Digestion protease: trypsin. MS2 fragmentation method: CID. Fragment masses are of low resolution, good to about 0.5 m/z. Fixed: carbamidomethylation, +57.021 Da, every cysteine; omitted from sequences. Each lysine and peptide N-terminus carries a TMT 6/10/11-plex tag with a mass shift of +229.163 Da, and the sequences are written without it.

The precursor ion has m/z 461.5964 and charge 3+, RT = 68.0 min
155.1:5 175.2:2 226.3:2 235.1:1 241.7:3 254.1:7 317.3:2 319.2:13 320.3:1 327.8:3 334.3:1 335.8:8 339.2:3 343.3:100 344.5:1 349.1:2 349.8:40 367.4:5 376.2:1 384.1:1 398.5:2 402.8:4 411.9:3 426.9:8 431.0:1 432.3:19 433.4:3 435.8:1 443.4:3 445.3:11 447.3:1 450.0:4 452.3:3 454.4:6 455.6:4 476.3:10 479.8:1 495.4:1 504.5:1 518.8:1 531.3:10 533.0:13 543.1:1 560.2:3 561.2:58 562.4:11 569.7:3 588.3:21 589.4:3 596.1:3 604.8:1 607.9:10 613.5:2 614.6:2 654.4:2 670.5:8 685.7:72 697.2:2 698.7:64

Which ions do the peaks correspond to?
319.2: y3+ +GSR, 432.3: y4+ +L, 531.3: y5+ +V, 588.3: y6+ +G, 343.3: y7++ +P, 411.9: y8++ +H, 317.3: b1+ +S, 349.8: b4++ +PFH, 398.5: b5++ +P, 426.9: b6++ +G, 533.0: b8++ +VL, 476.3: b7++ or y9-H2O++, 561.2: b3+ or b9++, 433.4: y4+ isotope, 589.4: y6+ isotope

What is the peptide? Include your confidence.
SPFHPGVLGSR (99%)

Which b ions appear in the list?
b1, b4, b5, b6 and b8.

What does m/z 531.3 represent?
The peak at m/z 531.3 belongs to y5+, i.e. the last 5 residues (VLGSR), charge 1+.